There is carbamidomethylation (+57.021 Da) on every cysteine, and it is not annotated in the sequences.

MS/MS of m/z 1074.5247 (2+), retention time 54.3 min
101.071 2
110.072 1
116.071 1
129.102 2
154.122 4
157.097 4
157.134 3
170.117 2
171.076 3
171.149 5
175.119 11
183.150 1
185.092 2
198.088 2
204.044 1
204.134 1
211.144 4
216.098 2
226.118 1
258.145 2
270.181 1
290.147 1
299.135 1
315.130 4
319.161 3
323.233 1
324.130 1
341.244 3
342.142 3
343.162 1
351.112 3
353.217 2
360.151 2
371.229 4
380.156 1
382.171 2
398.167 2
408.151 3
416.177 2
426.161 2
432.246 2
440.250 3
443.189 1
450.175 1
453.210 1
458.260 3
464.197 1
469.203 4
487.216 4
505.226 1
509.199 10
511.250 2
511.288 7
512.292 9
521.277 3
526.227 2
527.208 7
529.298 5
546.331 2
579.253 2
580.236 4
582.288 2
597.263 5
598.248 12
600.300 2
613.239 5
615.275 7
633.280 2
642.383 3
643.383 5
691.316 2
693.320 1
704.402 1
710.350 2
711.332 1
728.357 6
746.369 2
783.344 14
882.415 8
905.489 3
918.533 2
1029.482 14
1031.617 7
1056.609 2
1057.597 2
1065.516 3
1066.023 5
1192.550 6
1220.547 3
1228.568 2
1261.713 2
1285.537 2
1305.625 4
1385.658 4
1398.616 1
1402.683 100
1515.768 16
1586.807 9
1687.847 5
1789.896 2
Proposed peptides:
#1 QSGSTTALPLYFVGLYCDR, probability 98%
Chemical formula: C96H146N24O30S
Monoisotopic mass: 2147.0357 Da
Mass error: -0.4 ppm
Cleavages seen: 15 of 18
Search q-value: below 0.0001
Taxon: Mus musculus
Precursor neutral mass: 2147.035 Da
Order taken from the database: Q1-S2, G3-S4, G14-L15
Peak assignments:
mz,ion
175.119,y1+
290.147,y2+
450.175,y3+
613.239,y4+
783.344,y6+
882.415,y7+
1029.482,y8+
1192.550,y9+
1305.625,y10+
1402.683,y11+
1515.768,y12+
1586.807,y13+
1687.847,y14+
216.098,b2+
360.151,b4+
633.280,b7+
746.369,b8+
1385.658,y11-NH3+
198.088,b2-H2O+
342.142,b4-H2O+
443.189,b5-H2O+
615.275,b7-H2O+
728.357,b8-H2O+
101.071,a1+
1065.516,p-H2O++
129.102,internal-VG-CO
157.097,internal-VG
183.150,internal-LP-CO
211.144,internal-LP
270.181,internal-VGL
521.277,internal-PLYF
1066.023,p-H2O++ iso1

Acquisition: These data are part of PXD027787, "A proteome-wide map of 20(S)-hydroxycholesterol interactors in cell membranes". This sample is of Mus musculus origin. Sample conditions: strain: NIH3T3; material: cell lysate; extract: biotinylated 20(S)-hydroxycholesterol probe pulldown. Protease used: trypsin. The data were collected using HCD fragmentation.